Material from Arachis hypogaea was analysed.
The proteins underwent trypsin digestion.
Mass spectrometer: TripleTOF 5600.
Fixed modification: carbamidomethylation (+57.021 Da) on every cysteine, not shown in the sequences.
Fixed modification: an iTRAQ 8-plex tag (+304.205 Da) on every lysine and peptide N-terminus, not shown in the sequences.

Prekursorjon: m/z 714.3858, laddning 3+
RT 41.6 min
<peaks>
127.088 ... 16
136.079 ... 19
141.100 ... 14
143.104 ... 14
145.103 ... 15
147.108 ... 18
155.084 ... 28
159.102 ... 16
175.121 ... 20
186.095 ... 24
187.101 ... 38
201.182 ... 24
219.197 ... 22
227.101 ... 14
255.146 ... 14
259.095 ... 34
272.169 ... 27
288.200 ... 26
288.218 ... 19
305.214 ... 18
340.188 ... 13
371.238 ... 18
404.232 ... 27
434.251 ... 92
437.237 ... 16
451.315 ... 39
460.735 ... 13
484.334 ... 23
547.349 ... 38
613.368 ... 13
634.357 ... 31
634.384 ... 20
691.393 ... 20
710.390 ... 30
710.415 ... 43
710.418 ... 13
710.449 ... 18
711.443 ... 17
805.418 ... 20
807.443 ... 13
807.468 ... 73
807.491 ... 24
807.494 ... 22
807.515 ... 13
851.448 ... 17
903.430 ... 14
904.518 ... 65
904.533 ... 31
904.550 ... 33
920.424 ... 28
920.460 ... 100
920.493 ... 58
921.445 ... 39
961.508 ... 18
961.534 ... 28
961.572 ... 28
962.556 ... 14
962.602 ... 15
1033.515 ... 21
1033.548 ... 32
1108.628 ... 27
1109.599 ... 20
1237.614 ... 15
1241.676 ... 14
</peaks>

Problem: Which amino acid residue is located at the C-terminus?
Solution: Residue: arginine (R).

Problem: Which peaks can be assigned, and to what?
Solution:
y1 +R 175.121
y2 +P 272.169
y3 +V 371.238
y4 +I 484.334
y5 +E 613.368
y6 +P 710.418
y7 +P 807.468
y8 +P 904.518
y9 +G 961.534
y10 +F 1108.628
b1 +E 434.251
b2 +L 547.349
b4 +SG 691.393
b6 +ND 920.460
b7 +I 1033.548
b9 +FG 1237.614
y2-NH3 255.146
b6-NH3 903.430
PEI internal 340.188
PPEI internal 437.237
tag ion 305.214

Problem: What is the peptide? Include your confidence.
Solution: ELSGNDIFGPPPEIVPR
Conf.: 99%

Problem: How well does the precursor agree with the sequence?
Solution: We calculate m/z 714.3897, so the error is -5.4 ppm.

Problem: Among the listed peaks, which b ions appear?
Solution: b1, b2, b4, b6, b7 and b9.